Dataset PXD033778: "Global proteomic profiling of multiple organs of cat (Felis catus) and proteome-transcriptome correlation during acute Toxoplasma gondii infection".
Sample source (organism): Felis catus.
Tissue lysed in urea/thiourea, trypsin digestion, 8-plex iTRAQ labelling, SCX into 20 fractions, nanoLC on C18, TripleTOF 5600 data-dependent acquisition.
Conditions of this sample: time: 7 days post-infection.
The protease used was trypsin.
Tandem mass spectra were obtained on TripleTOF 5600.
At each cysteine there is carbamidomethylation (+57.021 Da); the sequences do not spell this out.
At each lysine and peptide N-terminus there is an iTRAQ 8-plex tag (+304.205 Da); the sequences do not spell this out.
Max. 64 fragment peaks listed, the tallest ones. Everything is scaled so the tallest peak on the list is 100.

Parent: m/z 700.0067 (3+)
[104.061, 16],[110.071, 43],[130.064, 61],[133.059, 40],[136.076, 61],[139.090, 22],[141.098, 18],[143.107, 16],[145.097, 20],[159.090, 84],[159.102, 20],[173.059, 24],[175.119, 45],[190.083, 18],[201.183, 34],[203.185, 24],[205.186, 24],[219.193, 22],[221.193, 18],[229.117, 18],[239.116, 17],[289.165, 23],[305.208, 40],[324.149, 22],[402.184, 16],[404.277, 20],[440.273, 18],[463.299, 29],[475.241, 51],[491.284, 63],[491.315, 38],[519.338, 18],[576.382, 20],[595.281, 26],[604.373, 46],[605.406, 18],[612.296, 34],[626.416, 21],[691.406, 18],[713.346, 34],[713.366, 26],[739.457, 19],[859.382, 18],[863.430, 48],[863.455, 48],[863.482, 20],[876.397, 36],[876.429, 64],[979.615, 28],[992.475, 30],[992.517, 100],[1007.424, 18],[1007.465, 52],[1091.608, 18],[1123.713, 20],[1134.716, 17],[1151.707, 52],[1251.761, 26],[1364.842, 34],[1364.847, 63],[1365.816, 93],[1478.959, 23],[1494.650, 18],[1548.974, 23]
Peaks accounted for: {"175.119": "y1", "289.165": "y2", "475.241": "y3", "612.296": "y4", "713.346": "y5", "876.397": "y6", "1007.465": "y7", "1494.650": "y12", "491.284": "b1", "604.373": "b2", "691.406": "b3", "863.455": "b5", "992.517": "b6", "595.281": "y4-NH3", "859.382": "y6-NH3", "463.299": "a1", "576.382": "a2", "229.117": "int(EV)", "110.071": "Imm-H", "136.076": "Imm-Y", "159.090": "Imm-W"}
Leading candidate: WLSGDEVMYTHWNR (confident)
Matched intensity: 41% | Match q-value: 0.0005 | Protein: Mannose receptor C type 2 (MRC2, A0ABI7YSA7)